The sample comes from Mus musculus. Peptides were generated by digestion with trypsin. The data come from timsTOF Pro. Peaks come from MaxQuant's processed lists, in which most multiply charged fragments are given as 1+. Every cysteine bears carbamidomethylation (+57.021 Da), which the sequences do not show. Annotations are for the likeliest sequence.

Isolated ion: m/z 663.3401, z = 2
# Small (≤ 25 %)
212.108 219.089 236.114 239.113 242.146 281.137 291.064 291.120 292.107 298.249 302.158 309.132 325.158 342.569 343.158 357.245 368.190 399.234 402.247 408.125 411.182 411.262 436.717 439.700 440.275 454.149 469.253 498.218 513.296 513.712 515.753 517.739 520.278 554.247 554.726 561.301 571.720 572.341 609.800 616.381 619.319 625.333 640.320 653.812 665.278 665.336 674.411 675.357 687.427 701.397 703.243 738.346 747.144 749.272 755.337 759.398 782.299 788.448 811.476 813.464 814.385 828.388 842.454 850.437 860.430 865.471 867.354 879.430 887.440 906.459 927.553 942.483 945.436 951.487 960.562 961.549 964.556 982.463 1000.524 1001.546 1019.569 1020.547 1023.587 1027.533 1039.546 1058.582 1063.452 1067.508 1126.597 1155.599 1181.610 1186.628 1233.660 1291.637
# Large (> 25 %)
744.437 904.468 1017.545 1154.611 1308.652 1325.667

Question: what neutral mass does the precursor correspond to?
1324.666 Da = 2 × (m/z − 1.00728).

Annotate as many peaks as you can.
402.25 (y3); 616.38 (y5); 744.44 (y7); 904.47 (y8); 1017.55 (y9); 1154.61 (y10); 309.13 (b3); 887.44 (y8-17); 1000.52 (y9-17); 291.12 (b3-18); 292.11 (b3-17); 281.14 (a3); 411.18 (int. HLC)

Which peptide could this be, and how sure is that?
GNHLCGATLLNR
Confidence: 0.99

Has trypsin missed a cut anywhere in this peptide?
No missed sites.

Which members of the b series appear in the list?
b3.

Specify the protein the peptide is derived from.
Testisin (Prss21, Q9JHJ7), residues 76 to 87.

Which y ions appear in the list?
y3, y5, y7, y8, y9 and y10.